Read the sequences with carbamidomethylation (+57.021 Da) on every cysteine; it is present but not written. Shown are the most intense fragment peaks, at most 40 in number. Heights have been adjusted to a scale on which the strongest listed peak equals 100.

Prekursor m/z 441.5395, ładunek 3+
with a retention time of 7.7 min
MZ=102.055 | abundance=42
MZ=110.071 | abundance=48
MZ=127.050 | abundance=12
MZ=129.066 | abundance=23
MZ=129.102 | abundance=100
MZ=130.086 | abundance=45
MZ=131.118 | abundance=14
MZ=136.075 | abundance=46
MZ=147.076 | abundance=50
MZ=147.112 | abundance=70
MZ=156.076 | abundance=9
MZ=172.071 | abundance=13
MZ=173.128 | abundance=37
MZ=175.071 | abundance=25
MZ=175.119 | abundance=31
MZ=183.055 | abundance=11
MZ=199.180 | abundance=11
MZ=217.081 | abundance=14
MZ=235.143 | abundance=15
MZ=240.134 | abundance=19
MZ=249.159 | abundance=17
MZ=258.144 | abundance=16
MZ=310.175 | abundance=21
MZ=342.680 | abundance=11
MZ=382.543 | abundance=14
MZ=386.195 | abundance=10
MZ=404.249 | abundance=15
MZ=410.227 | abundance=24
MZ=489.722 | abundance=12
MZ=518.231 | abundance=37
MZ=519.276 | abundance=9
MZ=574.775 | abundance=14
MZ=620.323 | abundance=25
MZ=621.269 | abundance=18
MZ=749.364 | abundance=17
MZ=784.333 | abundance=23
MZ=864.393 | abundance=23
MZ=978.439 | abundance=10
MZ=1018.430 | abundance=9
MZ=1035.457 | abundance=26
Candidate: SSLGNDETDKEK
Probability correct: 99%
Not ruled out: n/a
Molecular formula: C52H87N15O25; Calculated mass: 1321.5998 Da; Share of listed intensity explained: 58%; Bonds covered: 9 of 11; Protein match: Protein cordon-bleu (COBL, O75128); Location: 234-245; Protein's organism: Homo sapiens; Observed mass: 1321.597 Da; Order not fixed by the main ion series: K10-E11
Fragment assignments: immonium E 102.055 | y_1-H2O 129.102 | y_1-NH3 130.086 | a_2 147.076 | y_1 147.112 | GN internal 172.071 | b_2 175.071 | TD internal 217.081 | y_2-H2O 258.144 | y_3 404.249 | y_8^2+ 489.722 | y_9^2+ 518.231 | y_4 519.276 | y_10^2+ 574.775 | y_5 620.323 | y_6 749.364 | y_7 864.393 | y_8 978.439 | y_9-NH3 1018.430 | y_9 1035.457

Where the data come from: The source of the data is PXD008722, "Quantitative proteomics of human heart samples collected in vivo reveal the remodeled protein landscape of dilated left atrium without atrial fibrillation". Sample: Homo sapiens. Recorded for this sample: material: right atrium biopsy; clinical group: mitral valve regurgitation; fraction: 2. The proteins had been digested by trypsin. The spectra come from Q Exactive, and fragmentation was by HCD.